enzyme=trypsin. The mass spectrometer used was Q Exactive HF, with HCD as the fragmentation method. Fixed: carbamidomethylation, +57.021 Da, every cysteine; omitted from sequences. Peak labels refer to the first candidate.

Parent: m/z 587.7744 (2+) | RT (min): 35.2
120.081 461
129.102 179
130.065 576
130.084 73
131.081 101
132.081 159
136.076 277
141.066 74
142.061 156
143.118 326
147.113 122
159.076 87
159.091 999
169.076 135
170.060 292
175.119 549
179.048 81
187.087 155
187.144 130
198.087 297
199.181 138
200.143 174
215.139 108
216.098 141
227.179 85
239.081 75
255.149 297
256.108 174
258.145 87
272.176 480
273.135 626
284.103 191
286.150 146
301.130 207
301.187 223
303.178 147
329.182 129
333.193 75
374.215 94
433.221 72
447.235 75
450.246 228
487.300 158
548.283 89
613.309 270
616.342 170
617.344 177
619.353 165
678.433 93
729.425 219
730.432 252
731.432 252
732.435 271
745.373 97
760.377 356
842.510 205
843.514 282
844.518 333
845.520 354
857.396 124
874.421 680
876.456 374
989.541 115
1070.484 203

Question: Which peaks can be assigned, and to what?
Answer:
- y1 +R, 175.119
- y2 +Q, 303.178
- y3 +F, 450.246
- y4 +Y, 613.309
- y5 +F, 760.377
- y6 +N, 874.421
- b2 +NW, 301.130
- y2-NH3, 286.150
- y3-NH3, 433.221
- y6-NH3, 857.396
- b2-NH3, 284.103
- a2, 273.135
- immonium F, 120.081
- immonium Y, 136.076
- immonium W, 159.091

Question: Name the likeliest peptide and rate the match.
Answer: NWNFYFQR
How sure: firm, 99%
Competing matches: none found

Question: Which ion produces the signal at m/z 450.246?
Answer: The annotation at m/z 450.246 is y3, which stands for the last 3 residues (FQR), charge 1+.